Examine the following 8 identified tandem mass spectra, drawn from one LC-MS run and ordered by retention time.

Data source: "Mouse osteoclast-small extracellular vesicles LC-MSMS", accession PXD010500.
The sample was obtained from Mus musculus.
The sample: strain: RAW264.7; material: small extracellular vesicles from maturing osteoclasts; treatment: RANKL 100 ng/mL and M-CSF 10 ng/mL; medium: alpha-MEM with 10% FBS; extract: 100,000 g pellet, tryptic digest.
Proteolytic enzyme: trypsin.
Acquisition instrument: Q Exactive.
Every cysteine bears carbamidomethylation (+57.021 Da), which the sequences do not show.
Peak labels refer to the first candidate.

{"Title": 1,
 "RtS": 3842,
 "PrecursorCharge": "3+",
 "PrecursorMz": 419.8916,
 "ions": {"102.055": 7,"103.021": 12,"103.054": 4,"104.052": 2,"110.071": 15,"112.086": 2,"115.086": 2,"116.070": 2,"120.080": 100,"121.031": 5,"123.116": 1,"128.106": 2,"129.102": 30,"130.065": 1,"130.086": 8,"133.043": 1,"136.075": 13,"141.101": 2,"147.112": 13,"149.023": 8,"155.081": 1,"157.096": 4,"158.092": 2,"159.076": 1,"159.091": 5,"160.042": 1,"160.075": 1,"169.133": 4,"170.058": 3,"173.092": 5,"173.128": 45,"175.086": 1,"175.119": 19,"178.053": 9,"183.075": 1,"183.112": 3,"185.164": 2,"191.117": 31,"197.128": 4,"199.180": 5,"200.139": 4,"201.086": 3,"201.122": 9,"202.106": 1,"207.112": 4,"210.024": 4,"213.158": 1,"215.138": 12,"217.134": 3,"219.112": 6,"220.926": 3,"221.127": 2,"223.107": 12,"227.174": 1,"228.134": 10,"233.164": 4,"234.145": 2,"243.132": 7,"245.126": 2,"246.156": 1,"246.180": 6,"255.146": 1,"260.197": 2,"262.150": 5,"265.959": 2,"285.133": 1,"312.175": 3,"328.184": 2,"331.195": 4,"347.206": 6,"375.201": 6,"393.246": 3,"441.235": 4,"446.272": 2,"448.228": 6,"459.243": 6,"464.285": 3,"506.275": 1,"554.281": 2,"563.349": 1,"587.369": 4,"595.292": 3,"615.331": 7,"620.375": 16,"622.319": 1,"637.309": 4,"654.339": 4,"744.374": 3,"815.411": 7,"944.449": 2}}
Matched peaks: y1 +R at 175.12, y2 +H at 312.18, y3 +F at 459.24, y5 +GV at 615.33, y6 +E at 744.37, y7 +A at 815.41, y8 +E at 944.45, b2 +SI at 201.12, y1-17 at 158.09, y3-18 at 441.24, b2-18 at 183.11, a2 at 173.13, imm. E at 102.06, imm. H at 110.07, imm. R-17 at 112.09, imm. F at 120.08
Match: SILEAEGVFHR
Match probability: 0.99
Modifications: none
Precursor error: +1.3 ppm
Matched intensity: 40%
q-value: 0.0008
Protein: CD109 antigen (Cd109, Q8R422)
Position in protein: 71-81
Protein's organism: Mus musculus
Stretches of unproven order: S1-I2, G7-V8

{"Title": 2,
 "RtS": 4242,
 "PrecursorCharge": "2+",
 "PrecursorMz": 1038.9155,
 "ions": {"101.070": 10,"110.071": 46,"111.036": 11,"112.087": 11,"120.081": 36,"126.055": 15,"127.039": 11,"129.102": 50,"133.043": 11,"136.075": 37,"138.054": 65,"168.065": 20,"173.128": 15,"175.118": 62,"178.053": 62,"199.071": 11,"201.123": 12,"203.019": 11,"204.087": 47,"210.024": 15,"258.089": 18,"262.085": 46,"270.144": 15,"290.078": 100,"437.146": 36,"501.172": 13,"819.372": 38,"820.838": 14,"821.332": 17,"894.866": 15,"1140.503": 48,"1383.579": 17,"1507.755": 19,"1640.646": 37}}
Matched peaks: y1 +R at 175.12, y7 at 819.37, y10 +GTY at 1140.50, y12 +QD at 1383.58, y14(2+) +PC at 820.84, b2 +CE at 290.08, b3 +F at 437.15, a1 at 133.04, a2 at 262.09, int PC at 258.09, int PCQD at 501.17, imm. Q at 101.07, imm. R-17 at 112.09, imm. F at 120.08, imm. Y at 136.08
Match: CEFPCQDGTYGLNCAER
Match probability: 0.90
Modifications: only the fixed ones
Precursor error: +1.4 ppm
Matched intensity: 50%
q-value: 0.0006
Protein: Multiple epidermal growth factor-like domains protein 10 (Megf10, Q6DIB5)
Position in protein: 525-541
Protein's organism: Mus musculus
Stretches of unproven order: C1-E2, P4-C5, Q6-D7, G8-Y10, G11-E16

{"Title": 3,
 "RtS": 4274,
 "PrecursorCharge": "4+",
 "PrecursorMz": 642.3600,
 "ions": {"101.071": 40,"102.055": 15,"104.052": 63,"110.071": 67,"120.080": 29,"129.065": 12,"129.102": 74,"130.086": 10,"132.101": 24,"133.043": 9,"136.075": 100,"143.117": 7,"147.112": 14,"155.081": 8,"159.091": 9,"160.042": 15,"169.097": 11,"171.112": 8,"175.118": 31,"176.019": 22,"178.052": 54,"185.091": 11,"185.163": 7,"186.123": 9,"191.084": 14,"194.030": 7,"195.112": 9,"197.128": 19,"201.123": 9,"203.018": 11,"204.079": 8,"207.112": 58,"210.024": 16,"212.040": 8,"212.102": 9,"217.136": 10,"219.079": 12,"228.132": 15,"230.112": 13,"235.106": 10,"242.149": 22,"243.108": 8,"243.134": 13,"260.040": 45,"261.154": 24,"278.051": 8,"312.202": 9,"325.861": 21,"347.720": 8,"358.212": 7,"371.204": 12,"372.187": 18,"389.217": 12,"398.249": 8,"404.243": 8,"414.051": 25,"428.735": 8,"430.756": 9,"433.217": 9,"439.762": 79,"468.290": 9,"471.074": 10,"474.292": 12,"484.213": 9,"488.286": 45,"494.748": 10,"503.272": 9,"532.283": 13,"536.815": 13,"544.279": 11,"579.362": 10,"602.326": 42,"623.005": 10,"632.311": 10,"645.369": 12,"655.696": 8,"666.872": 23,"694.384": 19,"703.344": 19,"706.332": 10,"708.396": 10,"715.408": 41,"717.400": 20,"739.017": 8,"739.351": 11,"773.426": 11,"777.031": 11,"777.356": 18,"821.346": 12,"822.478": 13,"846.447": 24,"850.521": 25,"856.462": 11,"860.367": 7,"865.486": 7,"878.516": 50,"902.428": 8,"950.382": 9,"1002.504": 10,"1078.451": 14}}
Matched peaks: y1 +I at 132.10, b4 at 398.25, b6(2+) +KP at 312.20, b8(2+) +SP at 404.24, b9 +A at 878.52, b9(2+) at 439.76, b10(2+) +P at 488.29, b10(3+) at 325.86, b11(2+) +P at 536.82, b11(3+) at 358.21, b13(2+) +PY at 666.87, b14(2+) +T at 717.40, b19(3+) at 655.70, y2-18 at 242.15, y2-17 at 243.13, b9-18(2+) at 430.76, b14-18(2+) at 708.40, b17-17(2+) at 856.46, a9 at 850.52, int PPTH at 433.22, int PPTHV at 532.28, int PPTHVL at 645.37, imm. Q at 101.07, imm. H at 110.07, imm. Y at 136.08
Match: ARGIKPSPAPPPYTPPTHVLQTQI
Match probability: 0.90
Modifications: none
Precursor error: +1.6 ppm
Matched intensity: 35%
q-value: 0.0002
Protein: Copine-8 (Cpne8, Q9DC53)
Position in protein: 554-577
Protein's organism: Mus musculus
Stretches of unproven order: A1-I4, K5-P6, S7-P8, P12-Y13, P15-V19, L20-Q23

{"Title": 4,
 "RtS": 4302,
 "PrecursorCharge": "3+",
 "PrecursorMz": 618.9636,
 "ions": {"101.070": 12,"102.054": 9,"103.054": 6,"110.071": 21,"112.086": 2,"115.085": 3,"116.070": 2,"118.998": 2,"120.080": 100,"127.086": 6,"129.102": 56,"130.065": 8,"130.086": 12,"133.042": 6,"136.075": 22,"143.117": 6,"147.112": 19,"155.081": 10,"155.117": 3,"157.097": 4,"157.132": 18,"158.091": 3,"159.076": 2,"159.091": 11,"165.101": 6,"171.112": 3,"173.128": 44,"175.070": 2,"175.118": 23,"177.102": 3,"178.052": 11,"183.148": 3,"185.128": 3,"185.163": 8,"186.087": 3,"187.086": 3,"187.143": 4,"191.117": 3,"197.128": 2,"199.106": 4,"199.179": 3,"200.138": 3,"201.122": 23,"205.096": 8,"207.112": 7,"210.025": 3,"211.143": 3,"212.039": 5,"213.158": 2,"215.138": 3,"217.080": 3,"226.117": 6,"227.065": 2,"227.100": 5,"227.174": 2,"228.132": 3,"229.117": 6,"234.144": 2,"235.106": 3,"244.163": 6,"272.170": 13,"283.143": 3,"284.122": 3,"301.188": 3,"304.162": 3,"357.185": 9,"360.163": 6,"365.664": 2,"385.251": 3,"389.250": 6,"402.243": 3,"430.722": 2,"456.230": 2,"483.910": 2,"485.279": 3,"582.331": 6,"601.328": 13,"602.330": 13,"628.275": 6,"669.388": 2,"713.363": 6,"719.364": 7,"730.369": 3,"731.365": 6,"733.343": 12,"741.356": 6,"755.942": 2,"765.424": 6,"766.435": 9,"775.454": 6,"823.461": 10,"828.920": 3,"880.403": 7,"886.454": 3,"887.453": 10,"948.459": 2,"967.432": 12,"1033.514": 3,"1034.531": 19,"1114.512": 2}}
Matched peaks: y1 +R at 175.12, y3 +VQ at 402.24, y6 +DSE at 733.34, y7 +F at 880.40, y8 +S at 967.43, y9 +F at 1114.51, b6 at 628.28, b7 +L at 741.36, y1-17 at 158.09, a7 at 713.36, int GRQN at 456.23, imm. Q at 101.07, imm. E at 102.05, imm. R-17 at 112.09, imm. F at 120.08
Match: GDGRQNLFSFDSEVQR
Match probability: 0.90
Modifications: none
Precursor error: +1.8 ppm
Matched intensity: 25%
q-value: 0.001
Protein: Dedicator of cytokinesis protein 11 (Dock11, A2AF47)
Position in protein: 331-346
Protein's organism: Mus musculus
Stretches of unproven order: G1-N6, D11-E13, V14-Q15

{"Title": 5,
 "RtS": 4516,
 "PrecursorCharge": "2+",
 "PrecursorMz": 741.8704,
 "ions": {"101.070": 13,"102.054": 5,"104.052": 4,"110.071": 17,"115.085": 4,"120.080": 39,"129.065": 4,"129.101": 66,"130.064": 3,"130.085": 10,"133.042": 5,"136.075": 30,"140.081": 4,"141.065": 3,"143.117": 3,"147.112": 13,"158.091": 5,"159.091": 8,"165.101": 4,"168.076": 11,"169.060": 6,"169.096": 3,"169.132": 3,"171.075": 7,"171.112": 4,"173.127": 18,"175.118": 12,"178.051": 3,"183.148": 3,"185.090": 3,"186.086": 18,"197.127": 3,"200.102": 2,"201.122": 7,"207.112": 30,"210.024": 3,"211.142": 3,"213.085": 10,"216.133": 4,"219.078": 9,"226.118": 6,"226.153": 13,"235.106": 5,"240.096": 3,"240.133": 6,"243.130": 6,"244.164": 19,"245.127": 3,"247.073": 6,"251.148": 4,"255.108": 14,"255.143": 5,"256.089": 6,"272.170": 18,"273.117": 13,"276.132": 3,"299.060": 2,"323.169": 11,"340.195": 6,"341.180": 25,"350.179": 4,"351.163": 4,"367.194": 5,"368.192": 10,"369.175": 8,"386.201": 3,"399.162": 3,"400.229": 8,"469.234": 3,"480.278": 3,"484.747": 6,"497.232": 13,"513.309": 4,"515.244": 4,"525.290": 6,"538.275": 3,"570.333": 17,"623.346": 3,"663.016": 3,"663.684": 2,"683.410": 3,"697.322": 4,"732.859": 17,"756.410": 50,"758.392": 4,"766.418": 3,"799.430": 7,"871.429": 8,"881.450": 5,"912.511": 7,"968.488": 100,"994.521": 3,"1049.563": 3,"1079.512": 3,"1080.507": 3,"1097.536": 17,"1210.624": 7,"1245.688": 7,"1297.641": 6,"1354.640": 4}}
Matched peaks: y1 +R at 175.12, y2 +P at 272.17, y3 +Q at 400.23, y4 +L at 513.31, y5 +G at 570.33, y6 +W at 756.41, y7 +D at 871.43, y8 +P at 968.49, y8(2+) at 484.75, y9 +E at 1097.54, y10 +L at 1210.62, y11 +S at 1297.64, b2 +QG at 186.09, b3 +S at 273.12, b4 +L at 386.20, b5 +E at 515.24, y2-17 at 255.14, y9-18 at 1079.51, y9-17 at 1080.51, b2-18 at 168.08, b2-17 at 169.06, b3-18 at 255.11, b3-17 at 256.09, b4-18 at 368.19, b4-17 at 369.18, b5-18 at 497.23, a1 at 101.07, a2 at 158.09, a3 at 245.13, p-18(2+) at 732.86, int GL-28 at 143.12, int GL at 171.11, int SL-28 at 173.13, int PD-28 at 185.09, int SL at 201.12, int PD at 213.09, int QP at 226.12, int LE at 243.13, int PDW at 399.16, int PDWGLQ at 697.32, imm. E at 102.05, imm. W at 159.09
Match: QGSLEPDWGLQPR
Match probability: 0.99
Modifications: none
Precursor error: -0.0 ppm
Matched intensity: 51%
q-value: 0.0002
Protein: Transmembrane protein C16orf54 homolog (Q8C708)
Position in protein: 193-205
Protein's organism: Mus musculus
Stretches of unproven order: Q1-G2

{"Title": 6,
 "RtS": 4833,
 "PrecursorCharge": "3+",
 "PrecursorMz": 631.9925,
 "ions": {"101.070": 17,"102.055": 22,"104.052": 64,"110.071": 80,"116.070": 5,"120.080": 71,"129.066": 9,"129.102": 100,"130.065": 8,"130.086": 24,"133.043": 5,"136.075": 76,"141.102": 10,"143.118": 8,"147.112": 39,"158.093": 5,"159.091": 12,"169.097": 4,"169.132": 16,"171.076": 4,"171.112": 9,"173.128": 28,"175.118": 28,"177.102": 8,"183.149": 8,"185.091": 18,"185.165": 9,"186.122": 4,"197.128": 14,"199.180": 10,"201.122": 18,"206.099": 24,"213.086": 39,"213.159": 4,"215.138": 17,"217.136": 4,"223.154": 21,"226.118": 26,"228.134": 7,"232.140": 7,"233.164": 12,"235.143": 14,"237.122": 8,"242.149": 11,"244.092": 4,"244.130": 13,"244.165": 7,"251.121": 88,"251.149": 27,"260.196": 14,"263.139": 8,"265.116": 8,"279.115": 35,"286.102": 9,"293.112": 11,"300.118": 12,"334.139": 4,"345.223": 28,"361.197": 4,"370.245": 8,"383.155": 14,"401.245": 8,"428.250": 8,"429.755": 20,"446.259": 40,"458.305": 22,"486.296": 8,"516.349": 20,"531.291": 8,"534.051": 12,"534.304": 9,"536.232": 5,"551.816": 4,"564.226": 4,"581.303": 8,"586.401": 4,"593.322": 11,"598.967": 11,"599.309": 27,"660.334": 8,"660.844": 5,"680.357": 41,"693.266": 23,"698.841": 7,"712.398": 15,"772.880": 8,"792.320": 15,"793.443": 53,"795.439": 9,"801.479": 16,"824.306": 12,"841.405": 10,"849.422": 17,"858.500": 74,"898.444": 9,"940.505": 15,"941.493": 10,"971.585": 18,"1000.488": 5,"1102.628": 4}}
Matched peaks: y1 +K at 147.11, y2 +I at 260.20, y4 +KQ at 516.35, y7 +GLD at 801.48, y7(2+) at 401.25, y8 +G at 858.50, y8(2+) at 429.76, y9 +I at 971.59, y9(2+) at 486.30, y10 +M at 1102.63, y10(2+) at 551.82, y15(2+) at 849.42, y16(3+) +P at 598.97, b2 +VP at 197.13, y1-18 at 129.10, y1-17 at 130.09, y3-18 at 370.25, a2 at 169.13, int IGG at 228.13, int PDS at 300.12, int PDSTY at 564.23, int PDSTYE at 693.27, imm. Q at 101.07, imm. E at 102.06, imm. M at 104.05, imm. Y at 136.08
Match: VPDSTYEMIGGLDKQIK
Match probability: 0.99
Modifications: none
Precursor error: +0.2 ppm
Matched intensity: 35%
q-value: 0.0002
Protein: 26S proteasome regulatory subunit 8 (Psmc5, P62196)
Position in protein: 143-159
Protein's organism: Mus musculus
Stretches of unproven order: D3-E7, G11-D13, K14-Q15

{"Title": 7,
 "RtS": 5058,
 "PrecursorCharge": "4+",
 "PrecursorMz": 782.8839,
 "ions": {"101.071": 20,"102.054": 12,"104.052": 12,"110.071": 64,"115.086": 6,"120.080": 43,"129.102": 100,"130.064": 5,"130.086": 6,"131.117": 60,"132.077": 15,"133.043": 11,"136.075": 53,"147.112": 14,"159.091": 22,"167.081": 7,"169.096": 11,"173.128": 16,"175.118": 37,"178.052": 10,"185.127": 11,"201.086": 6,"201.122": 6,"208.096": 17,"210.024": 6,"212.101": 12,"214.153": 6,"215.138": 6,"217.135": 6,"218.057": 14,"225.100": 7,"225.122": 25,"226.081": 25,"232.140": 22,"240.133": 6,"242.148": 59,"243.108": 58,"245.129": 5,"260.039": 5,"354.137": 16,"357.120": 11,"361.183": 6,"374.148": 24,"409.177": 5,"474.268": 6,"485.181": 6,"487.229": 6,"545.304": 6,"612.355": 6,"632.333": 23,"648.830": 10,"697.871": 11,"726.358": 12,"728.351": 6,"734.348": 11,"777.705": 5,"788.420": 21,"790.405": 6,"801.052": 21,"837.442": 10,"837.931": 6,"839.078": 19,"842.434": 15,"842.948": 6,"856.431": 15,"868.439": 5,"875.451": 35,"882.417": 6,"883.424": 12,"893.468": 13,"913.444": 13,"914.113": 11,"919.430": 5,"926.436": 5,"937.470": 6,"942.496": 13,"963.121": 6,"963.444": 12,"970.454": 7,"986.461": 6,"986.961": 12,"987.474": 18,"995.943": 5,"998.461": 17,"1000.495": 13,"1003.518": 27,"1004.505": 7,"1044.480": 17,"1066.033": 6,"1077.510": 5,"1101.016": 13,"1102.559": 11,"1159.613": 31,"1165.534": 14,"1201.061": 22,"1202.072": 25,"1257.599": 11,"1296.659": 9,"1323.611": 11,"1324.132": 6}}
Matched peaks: y1 +R at 175.12, y2 +G at 232.14, y3 +E at 361.18, y4 +I at 474.27, y5 +A at 545.30, y6 +S at 632.33, y8 +GV at 788.42, y9 +S at 875.45, y10 +Q at 1003.52, y11 +V at 1102.56, y12 +G at 1159.61, y13 +H at 1296.66, y13(2+) at 648.83, y17(2+) at 856.43, y19(2+) +TC at 986.96, y20(2+) +D at 1044.48, y21(2+) +L at 1101.02, y21(3+) at 734.35, y22(2+) +E at 1165.53, y23(2+) +A at 1201.06, y23(3+) at 801.05, y25(3+) +ML at 882.42, y27(3+) +NQ at 963.12, b2 +LQ at 242.15, b11 at 1257.60, b2-17 at 225.12, a2 at 214.15, int NQM at 374.15, int NQML at 487.23, imm. Q at 101.07, imm. E at 102.05, imm. M at 104.05, imm. H at 110.07, imm. C(cam) at 133.04
Match: LQNQMLAELDTCKESAHGVQSGVSAIEGR
Match probability: 0.99
Modifications: only the fixed ones
Precursor error: +1.2 ppm
Matched intensity: 41%
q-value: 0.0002
Protein: EMILIN-2 (Emilin2, Q8K482)
Position in protein: 676-704
Protein's organism: Mus musculus
Stretches of unproven order: L1-Q2, N3-Q4, M5-L6, K13-A16, G22-V23

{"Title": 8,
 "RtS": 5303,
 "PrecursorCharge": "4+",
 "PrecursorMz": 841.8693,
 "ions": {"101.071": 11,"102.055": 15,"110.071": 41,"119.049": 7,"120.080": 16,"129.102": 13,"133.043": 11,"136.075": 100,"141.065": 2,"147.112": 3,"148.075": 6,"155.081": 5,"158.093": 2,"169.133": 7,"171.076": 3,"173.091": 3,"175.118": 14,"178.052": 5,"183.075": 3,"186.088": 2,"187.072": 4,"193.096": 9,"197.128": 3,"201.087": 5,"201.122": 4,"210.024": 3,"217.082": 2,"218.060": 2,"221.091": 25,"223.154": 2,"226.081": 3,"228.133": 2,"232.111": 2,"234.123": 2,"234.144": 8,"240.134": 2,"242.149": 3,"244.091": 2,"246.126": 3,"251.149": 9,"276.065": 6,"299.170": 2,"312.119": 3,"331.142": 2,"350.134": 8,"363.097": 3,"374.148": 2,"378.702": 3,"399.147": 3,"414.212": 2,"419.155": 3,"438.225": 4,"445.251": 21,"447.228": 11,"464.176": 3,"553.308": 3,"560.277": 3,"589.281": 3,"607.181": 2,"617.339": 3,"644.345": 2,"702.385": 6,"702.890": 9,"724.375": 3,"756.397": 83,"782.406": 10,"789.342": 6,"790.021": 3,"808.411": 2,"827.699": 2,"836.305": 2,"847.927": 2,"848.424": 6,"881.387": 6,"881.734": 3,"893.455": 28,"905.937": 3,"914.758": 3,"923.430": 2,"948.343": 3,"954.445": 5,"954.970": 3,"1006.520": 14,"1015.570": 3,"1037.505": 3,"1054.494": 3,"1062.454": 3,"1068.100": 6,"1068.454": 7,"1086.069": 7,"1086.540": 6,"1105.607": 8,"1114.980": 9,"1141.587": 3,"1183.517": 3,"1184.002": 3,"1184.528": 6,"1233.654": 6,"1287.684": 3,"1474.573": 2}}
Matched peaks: y1 +R at 175.12, y4 +AAQ at 445.25, y5 +D at 560.28, y7 +PV at 756.40, y7(2+) at 378.70, y8 +H at 893.46, y8(2+) at 447.23, y10 +VL at 1105.61, y10(2+) at 553.31, y11 +Q at 1233.65, y11(2+) at 617.34, y13(2+) +GL at 702.39, y14(2+) +C at 782.41, y15(2+) +M at 847.93, y20(2+) at 1114.98, y21(2+) +H at 1183.52, y21(3+) at 789.34, y23(3+) +YL at 881.39, b2 +YG at 221.09, b3 +E at 350.13, b4 +N at 464.18, y1-17 at 158.09, y8-18(2+) at 438.23, b5-17 at 607.18, a2 at 193.10, int PV-28 at 169.13, int GE at 187.07, int PV at 197.13, int CG at 218.06, int LH-28 at 223.15, int EN-18 at 226.08, int QV at 228.13, int LQ at 242.15, int EN at 244.09, int LH at 251.15, int CD at 276.07, int GLQ at 299.17, int CGL at 331.14, int DSC at 363.10, int NCV at 374.15, int YLH at 414.21, imm. Q at 101.07, imm. E at 102.06, imm. H at 110.07, imm. C(cam) at 133.04, imm. Y at 136.08, y13(2+) M+1 at 702.89
Match: YGENCVYLHGDSCDMCGLQVLHPVDAAQR
Match probability: 0.99
Modifications: only the fixed ones
Precursor error: -1.4 ppm
Matched intensity: 70%
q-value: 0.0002
Protein: E3 ubiquitin-protein ligase makorin-1 (Mkrn1, Q9QXP6)
Position in protein: 224-252
Protein's organism: Mus musculus
Stretches of unproven order: Y1-G2, C5-V6, Y7-L8, G10-D14, G17-L18, V20-L21, P23-V24, A26-Q28